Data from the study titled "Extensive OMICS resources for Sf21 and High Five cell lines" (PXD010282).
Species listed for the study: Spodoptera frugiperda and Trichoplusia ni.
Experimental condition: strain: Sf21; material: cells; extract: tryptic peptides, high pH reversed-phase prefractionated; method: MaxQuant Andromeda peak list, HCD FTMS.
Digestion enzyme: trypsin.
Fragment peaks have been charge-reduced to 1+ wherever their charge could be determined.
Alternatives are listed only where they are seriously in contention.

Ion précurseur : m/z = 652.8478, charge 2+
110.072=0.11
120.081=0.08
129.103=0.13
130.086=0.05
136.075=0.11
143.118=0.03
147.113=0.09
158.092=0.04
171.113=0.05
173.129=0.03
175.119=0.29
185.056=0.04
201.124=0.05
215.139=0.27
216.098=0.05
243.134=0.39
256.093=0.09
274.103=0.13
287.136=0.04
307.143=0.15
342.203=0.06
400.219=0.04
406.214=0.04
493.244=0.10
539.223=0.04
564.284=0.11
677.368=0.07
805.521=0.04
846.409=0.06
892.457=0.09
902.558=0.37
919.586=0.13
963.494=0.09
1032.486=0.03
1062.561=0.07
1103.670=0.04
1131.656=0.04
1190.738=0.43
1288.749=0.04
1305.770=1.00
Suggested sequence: IEVASQIASVC(cam)K
Estimated probability: 99%
Matched intensity: 35%; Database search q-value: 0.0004; Order not fixed by the main ion series: I1-E2, S5-Q6
Fragment matches:
110.072=0.11 "n/a"
120.081=0.08 "n/a"
129.103=0.13 "y1-H2O"
130.086=0.05 "y1-NH3"
136.075=0.11 "n/a"
143.118=0.03 "n/a"
147.113=0.09 "y1"
158.092=0.04 "n/a"
171.113=0.05 "n/a"
173.129=0.03 "n/a"
175.119=0.29 "n/a"
185.056=0.04 "n/a"
201.124=0.05 "n/a"
215.139=0.27 "a2"
216.098=0.05 "n/a"
243.134=0.39 "b2"
256.093=0.09 "n/a"
274.103=0.13 "n/a"
287.136=0.04 "internal-ASQ"
307.143=0.15 "y2"
342.203=0.06 "b3"
400.219=0.04 "internal-ASQI"
406.214=0.04 "y3"
493.244=0.10 "y4"
539.223=0.04 "n/a"
564.284=0.11 "y5"
677.368=0.07 "y6"
805.521=0.04 "n/a"
846.409=0.06 "n/a"
892.457=0.09 "y8"
902.558=0.37 "n/a"
919.586=0.13 "n/a"
963.494=0.09 "y9"
1032.486=0.03 "n/a"
1062.561=0.07 "y10"
1103.670=0.04 "n/a"
1131.656=0.04 "n/a"
1190.738=0.43 "n/a"
1288.749=0.04 "n/a"
1305.770=1.00 "n/a"